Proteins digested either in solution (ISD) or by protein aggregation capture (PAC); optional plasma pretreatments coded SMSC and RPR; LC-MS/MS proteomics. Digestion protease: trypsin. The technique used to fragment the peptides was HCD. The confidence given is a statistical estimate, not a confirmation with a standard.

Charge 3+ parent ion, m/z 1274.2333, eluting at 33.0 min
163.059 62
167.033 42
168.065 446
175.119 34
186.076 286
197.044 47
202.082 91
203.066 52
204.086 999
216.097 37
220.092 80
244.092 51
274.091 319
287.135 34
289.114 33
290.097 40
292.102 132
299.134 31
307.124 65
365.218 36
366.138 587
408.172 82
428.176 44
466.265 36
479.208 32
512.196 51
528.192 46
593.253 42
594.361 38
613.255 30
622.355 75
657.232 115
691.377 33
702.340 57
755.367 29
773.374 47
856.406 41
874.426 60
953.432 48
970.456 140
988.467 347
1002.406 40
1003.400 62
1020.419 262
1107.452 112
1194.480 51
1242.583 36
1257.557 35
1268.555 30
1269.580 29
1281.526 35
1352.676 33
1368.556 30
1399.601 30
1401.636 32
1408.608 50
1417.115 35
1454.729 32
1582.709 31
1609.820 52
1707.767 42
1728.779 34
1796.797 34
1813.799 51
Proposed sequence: SLTGQNTATNPPGLTGVSFSSSSSSSSSSSPSNENATSNS
ID confidence: 90%
PTMs: none
Molecular formula: C151H242N46O70
Precursor error: -0.3 ppm
Share of listed intensity explained: 35%
Cleavages seen: 16 of 39
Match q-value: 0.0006
Precursor neutral mass: 3819.678 Da
Peak labels:
| m/z | ion |
|---|---|
| 202.082 | y(2)-18 |
| 203.066 | y(2)-17 |
| 220.092 | y(2) |
| 287.135 | int TGQ |
| 289.114 | y(3)-18 |
| 290.097 | y(3)-17 |
| 299.134 | int PSN |
| 307.124 | y(3) |
| 365.218 | int PPGL |
| 408.172 | y(4) |
| 428.176 | int PSNE |
| 466.265 | int PPGLT |
| 479.208 | y(5) |
| 593.253 | y(6) |
| 613.255 | int PSNENA |
| 702.340 | b(7) |
| 755.367 | b(8)-18 |
| 773.374 | b(8) |
| 856.406 | b(9)-18 |
| 874.426 | b(9) |
| 970.456 | b(10)-18 |
| 988.467 | b(10) |
| 1002.406 | y(10)-18 |
| 1003.400 | y(10)-17 |
| 1020.419 | y(10) |
| 1107.452 | y(11) |
| 1194.480 | y(12) |
| 1268.555 | precursor-17^3 |
| 1281.526 | y(13) |
| 1352.676 | b(14) |
| 1368.556 | y(14) |
| 1609.820 | b(17) |